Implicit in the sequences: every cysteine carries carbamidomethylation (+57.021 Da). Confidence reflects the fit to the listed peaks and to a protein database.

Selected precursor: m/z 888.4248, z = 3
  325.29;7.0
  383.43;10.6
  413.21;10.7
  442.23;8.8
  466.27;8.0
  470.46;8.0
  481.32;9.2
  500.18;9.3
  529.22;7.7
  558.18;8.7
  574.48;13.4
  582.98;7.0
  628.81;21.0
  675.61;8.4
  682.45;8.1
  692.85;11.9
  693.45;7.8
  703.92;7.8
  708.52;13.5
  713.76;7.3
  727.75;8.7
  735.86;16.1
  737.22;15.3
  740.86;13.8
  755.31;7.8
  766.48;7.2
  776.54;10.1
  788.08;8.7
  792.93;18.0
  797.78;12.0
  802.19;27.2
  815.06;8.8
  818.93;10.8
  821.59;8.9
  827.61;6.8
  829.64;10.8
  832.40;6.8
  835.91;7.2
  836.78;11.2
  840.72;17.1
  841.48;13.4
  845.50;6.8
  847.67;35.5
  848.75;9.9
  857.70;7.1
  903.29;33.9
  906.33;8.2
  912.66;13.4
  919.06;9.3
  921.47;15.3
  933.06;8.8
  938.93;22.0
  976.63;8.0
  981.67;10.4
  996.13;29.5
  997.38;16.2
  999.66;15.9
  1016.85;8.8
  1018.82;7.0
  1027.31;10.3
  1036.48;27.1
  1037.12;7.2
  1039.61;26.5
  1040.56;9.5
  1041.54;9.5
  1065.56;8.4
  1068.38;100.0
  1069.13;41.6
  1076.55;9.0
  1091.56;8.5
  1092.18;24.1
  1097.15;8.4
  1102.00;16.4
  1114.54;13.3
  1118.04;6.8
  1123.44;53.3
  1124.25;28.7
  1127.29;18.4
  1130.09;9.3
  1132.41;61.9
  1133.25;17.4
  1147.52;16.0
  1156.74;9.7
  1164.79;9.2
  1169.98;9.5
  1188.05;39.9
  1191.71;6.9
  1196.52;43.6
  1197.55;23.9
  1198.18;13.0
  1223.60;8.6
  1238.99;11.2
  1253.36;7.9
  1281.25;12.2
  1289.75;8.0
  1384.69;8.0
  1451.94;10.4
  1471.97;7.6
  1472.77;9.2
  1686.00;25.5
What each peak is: {"y4": 466.27, "y6": 708.52, "y12": 1384.69, "y12^2": 692.85, "y14^2": 792.93, "y16^2": 903.29, "y17^2": 938.93, "y18^2": 996.13, "y19^2": 1039.61, "y20^2": 1068.38, "y21^2": 1132.41, "y21^3": 755.31, "y22^2": 1196.52, "y23^2": 1253.36, "y23^3": 835.91, "b5": 529.22}
Rank 1: TGIEQGSDAGYLSESQKFGELAM(+15.99)TK
Confidence in the match: 99%
Modified residues: oxidation on M23 | Chemical formula: C113H179N29O43S | Theoretical neutral mass: 2662.2432 Da | Precursor error: +3.5 ppm | Cleavages seen: 12 of 24 | Order taken from the database: T1-G2, G10-Y11, L12-S13, E14-G19, E20-L21, A22-K25

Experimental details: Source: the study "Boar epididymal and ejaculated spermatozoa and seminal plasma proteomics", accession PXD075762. Organism(s): Sus scrofa domesticus. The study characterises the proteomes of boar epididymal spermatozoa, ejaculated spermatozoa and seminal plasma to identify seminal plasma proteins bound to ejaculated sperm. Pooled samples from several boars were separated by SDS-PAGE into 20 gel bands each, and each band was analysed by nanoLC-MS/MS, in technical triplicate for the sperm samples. Recorded for this sample: strain: Pietrain; material: epididymal spermatozoa; health: mature fertile; fraction: gel band 17; extract: SDS extraction, SDS-PAGE in-gel tryptic digest. Proteins were subjected to digestion with trypsin. Data were collected with CID fragmentation on LTQ Orbitrap Velos. Fragment masses are of low resolution, good to about 0.5 m/z.